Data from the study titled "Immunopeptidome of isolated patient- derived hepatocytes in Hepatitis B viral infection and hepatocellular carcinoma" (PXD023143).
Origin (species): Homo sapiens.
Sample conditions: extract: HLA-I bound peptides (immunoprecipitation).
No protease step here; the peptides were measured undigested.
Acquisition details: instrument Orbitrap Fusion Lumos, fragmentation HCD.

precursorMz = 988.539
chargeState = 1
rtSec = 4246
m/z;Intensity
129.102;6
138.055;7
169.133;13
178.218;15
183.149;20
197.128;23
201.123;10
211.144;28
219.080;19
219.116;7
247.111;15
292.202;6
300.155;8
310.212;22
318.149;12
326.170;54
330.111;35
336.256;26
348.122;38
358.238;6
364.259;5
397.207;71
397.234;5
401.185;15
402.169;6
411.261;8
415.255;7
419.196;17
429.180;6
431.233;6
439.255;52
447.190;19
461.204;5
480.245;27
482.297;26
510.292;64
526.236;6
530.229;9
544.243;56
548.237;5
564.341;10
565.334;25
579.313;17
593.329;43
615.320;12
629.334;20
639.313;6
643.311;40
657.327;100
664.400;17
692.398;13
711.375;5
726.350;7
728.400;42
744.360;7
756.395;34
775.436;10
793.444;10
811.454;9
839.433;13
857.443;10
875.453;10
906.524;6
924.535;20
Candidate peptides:
  LPVEAM[Oxidation]VTI | 0.75
  PVEAM[Oxidation]VTIL | 0.25
Different peptides fit this precursor.
Observed mass: 987.532 Da
Assigned peaks, assuming the first: [(657.327, "b6"), (397.207, "internal PVEA"), (510.292, "b5"), (544.243, "internal PVEAM[Oxidation]"), (326.170, "internal PVE"), (439.255, "b4"), (593.329, "b6-CH4SO"), (728.400, "a7"), (643.311, "internal PVEAM[Oxidation]V"), (348.122, "internal EAM[Oxidation]"), (330.111, "internal EAM[Oxidation]-H2O"), (756.395, "b7"), (211.144, "b2"), (482.297, "a5"), (310.212, "b3"), (924.535, "parent-CH4SO"), (183.149, "a2"), (629.334, "a6"), (447.190, "internal VEAM[Oxidation]"), (419.196, "internal AM[Oxidation]VT"), (692.398, "b7-CH4SO"), (839.433, "b8-H2O"), (318.149, "internal AM[Oxidation]V"), (793.444, "b8-CH4SO"), (857.443, "b8"), (875.453, "y8"), (811.454, "y8-CH4SO"), (411.261, "a4"), (300.155, "internal VEA"), (415.255, "y4-CH4SO"), (639.313, "b6-H2O")]